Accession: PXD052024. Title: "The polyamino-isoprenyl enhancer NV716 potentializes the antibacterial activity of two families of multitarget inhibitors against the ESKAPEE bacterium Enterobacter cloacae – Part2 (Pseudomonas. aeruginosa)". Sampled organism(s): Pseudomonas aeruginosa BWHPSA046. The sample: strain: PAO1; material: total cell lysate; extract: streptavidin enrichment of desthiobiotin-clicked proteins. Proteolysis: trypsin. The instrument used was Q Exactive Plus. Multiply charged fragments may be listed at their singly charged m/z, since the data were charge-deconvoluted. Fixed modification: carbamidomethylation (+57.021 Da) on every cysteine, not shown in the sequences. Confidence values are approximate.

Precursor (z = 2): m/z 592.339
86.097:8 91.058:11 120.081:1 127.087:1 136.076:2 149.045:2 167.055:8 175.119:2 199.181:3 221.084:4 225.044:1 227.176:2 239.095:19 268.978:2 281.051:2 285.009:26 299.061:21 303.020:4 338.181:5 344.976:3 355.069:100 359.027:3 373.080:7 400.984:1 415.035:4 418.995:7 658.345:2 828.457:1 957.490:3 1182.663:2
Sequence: LIEAVASEVPR
Certainty: probable, 90%
PTMs: none
Theoretical neutral mass: 1182.6608 Da
Share of listed intensity explained: 8%
Bond coverage: 4 of 10
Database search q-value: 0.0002
Protein: 3-hydroxy-3-isohexenylglutaryl-CoA/hydroxy-methylglutaryl-CoA lyase (liuE, Q9I2A0)
Species: Pseudomonas aeruginosa
Precursor neutral mass: 1182.663 Da
Assignments: 86.097 imm. L/I | 175.119 y(1) | 199.181 a(2) | 227.176 b(2) | 658.345 y(6) | 828.457 y(8) | 957.490 y(9)